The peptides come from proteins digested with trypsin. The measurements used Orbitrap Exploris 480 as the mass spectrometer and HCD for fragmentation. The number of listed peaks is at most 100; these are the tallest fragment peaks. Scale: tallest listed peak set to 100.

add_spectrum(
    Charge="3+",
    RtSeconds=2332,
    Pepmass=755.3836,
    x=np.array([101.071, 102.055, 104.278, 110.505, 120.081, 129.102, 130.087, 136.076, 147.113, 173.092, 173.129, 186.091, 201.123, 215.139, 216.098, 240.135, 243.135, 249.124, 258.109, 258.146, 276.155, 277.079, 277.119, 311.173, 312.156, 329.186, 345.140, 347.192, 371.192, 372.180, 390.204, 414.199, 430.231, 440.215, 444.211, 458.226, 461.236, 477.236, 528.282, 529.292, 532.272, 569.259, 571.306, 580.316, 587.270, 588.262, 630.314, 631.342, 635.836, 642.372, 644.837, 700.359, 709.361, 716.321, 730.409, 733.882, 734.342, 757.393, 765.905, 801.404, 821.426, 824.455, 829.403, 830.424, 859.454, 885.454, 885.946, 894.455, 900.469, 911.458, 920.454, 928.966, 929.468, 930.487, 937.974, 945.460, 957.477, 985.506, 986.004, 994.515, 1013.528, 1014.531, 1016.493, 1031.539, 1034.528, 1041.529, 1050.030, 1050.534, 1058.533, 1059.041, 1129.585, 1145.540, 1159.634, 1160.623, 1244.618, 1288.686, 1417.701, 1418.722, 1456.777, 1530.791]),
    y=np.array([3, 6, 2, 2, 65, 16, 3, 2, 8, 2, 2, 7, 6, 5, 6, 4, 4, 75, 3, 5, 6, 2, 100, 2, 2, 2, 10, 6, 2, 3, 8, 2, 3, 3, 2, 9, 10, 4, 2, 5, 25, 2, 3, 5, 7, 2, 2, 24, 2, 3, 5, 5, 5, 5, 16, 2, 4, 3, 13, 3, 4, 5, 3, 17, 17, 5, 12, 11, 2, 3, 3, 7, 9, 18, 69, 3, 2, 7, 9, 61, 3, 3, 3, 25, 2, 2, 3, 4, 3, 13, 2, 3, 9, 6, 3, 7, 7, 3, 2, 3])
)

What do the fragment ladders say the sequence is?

The precursor is at m/z 755.3836, its charge is 3+, and its neutral mass is 2263.129 Da.

y series, reading in from the C-terminus, initial value water plus a proton (19.018):
y1 147.113: +128.095 = K
y2 276.155: +129.042 = E
y3 347.192: +71.037 = A
y4 461.236: +114.044 = N
y5 532.272: +71.036 = A
y6 631.342: +99.070 = V
y7 730.409: +99.067 = V
y8 859.454: +129.045 = E
y9 930.487: +71.033 = A
y10 1031.539: +101.052 = T
y11 1159.634: +128.095 = K
y12 1288.686: +129.052 = E
From the last y ion to the intact peptide (MH+): 975.45 = an open gap

Start at 1.007 (a proton) and follow the b series from the N-terminus:
b2 277.119: +276.112 = a gap that may be E + F (this step gives no order)
b3 390.204: +113.085 = L/I
b4 477.236: +87.032 = S
b6 734.342: +257.106 = a gap that may be A + W, or E + Q (this step gives no order)

Joining the ladders at b 734.342 and y 1288.686: 242.12 = a gap that may be E + L/I, or N + Q (this step gives no order)

So far the sequence reads <276.112>LS<257.106><242.12>EKTAEVVANAEK, with masses in place of the unread parts. I and L are not distinguished.

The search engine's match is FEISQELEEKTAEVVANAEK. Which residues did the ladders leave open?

The gap of 276.112 is FE, calculated 276.111.
The gap of 257.106 is QE, calculated 257.101.
The gap of 242.12 is LE, calculated 242.127.
Total: 2263.122 Da calculated, 2263.129 Da from the precursor.

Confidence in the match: secure
Peak annotations:
  277.119 b2+
  249.124 a2+
  937.974 y17++
  120.081 imm. F
  994.515 y18++
  1031.539 y10+
  532.272 y5+
  631.342 y6+
  930.487 y9+
  859.454 y8+
  830.424 y15++
  129.102 y1-H2O+
  730.409 y7+
  1059.041 y19++
  765.905 y14++
  885.946 y16-NH3++
  894.455 y16++
  345.140 SQE internal
  461.236 y4+
  986.004 y18-H2O++ isotope
  1159.634 y11+
  458.226 EISQ internal
  929.468 y17-NH3++
  147.113 y1+
  390.204 b3+
  1288.686 y12+
  928.966 y17-H2O++
  985.506 y18-H2O++
  347.192 y3+
  276.155 y2+
  216.098 SQ internal
  102.055 imm. E
  201.123 IS internal
  700.359 y13-H2O++
  709.361 y13++
  258.146 y2-H2O+
  716.321 b6-H2O+
  215.139 EI-CO internal
  644.837 y12++
  580.316 y11++
  885.454 y16-H2O++
  821.426 y15-H2O++
  1050.534 y19-NH3++
  243.135 EI internal
  477.236 b4+
  734.342 b6+
  1530.791 y14+
  101.071 imm. Q
  829.403 b7-H2O+
  372.180 ELE internal
  1050.030 y19-H2O++
  1014.531 y10-H2O+ isotope
  430.231 y8++
  757.393 y14-NH3++
  1013.528 y10-H2O+
  258.109 QE internal
  130.087 y1-NH3+
  173.129 IS-CO internal
  371.192 QEL internal
  588.262 b5-NH3+
  635.836 y12-H2O++
  173.092 TA internal
  329.186 y3-H2O+
  444.211 y4-NH3+